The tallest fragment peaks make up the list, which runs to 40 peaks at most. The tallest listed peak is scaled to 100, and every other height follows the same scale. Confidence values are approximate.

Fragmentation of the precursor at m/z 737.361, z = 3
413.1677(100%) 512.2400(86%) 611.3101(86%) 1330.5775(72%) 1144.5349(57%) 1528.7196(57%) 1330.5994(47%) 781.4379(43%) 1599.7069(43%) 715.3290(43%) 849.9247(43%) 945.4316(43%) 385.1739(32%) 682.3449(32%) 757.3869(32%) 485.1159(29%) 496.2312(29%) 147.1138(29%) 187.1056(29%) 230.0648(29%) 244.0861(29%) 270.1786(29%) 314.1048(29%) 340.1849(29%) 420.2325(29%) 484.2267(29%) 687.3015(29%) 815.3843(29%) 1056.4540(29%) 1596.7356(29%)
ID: [Gln->pyro-Glu]-QSDVVVAVVGEAQGMAHEASSR 0.90
Chemical formula: C91H148N28O34S; Calculated mass: 2209.0433 Da; Explained intensity: 57%; Bond coverage: 9 of 21
Annotation: 945.43 y9, 1144.53 y11, 1330.58 y13, 715.33 y14(2+), 1528.72 y15, 849.92 y17(2+), 314.10 b3, 413.17 b4, 512.24 b5, 611.31 b6, 682.34 b7, 1056.45 y10-17, 385.17 a4

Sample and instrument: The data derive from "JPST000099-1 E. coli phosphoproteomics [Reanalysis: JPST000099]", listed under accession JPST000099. The sample was sourced from Escherichia coli. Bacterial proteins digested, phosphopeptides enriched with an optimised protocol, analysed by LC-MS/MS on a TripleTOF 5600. Sample details: extract: phosphopeptide enrichment. The peptides come from proteins digested with trypsin. Tandem mass spectra were obtained on TripleTOF 5600.